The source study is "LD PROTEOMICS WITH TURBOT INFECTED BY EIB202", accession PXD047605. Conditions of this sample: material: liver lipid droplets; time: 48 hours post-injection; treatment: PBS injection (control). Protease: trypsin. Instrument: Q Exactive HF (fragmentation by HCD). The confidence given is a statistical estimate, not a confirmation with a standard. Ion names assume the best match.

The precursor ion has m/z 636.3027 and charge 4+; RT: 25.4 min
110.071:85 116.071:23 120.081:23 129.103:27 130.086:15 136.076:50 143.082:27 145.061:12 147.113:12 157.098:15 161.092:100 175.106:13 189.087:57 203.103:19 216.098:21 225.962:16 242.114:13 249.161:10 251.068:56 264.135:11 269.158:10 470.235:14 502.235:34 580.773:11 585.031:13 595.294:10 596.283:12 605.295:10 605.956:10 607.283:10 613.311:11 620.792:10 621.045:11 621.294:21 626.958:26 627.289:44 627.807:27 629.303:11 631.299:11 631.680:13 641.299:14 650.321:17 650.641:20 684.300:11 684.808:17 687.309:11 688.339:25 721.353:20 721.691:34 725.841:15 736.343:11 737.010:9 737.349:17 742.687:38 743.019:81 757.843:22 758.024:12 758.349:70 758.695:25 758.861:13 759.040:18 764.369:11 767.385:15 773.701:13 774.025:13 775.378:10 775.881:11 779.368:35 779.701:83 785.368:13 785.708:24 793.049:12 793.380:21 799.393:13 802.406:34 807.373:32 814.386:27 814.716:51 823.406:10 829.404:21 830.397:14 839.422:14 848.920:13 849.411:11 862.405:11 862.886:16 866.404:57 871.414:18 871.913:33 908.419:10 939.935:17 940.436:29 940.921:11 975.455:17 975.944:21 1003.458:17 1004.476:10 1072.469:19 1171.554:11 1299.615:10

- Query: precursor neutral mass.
  2541.182 Da, where the mass equals 4 times (m/z − 1.00728).

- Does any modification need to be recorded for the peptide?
  Modified: yes (oxidation on M20).

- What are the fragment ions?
  650.32  y5
779.37  y6
866.40  y7
1003.46  y8
502.24  y8++
627.29  y10++
684.30  y11++
757.84  y12++
807.37  y13++
871.41  y14++
939.94  y15++
626.96  y15+++
975.46  y16++
650.64  y16+++
688.34  y17+++
742.69  y18+++
785.37  y19+++
814.39  y20+++
189.09  b2
802.41  y7-CH4SO
470.24  y8-CH4SO++
725.84  y12-CH4SO++
775.38  y13-CH4SO++
862.41  y14-H2O++
862.89  y14-NH3++
830.40  b14-NH3++
161.09  a2
110.07  immonium H
120.08  immonium F
136.08  immonium Y
684.81  y11++ 13C
743.02  y18+++ 13C
775.88  y13-CH4SO++ 13C
785.71  y19+++ 13C
814.72  y20+++ 13C
871.91  y14++ 13C
940.44  y15++ 13C

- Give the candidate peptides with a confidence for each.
  * TSQYLAHQVFNSYHSETNIM(+15.99)R (0.99)